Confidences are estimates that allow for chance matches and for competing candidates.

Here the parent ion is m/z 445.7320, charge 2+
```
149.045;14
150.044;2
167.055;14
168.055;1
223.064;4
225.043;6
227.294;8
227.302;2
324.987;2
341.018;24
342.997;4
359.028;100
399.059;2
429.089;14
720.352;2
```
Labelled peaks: y6 at 720.352
Match: AVDRTLSE
Est. probability: 60%

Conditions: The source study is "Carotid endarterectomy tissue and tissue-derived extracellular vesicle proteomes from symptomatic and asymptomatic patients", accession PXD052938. Derived from Homo sapiens. The digestion used trypsin. Run on Orbitrap Exploris 480, fragmented with HCD.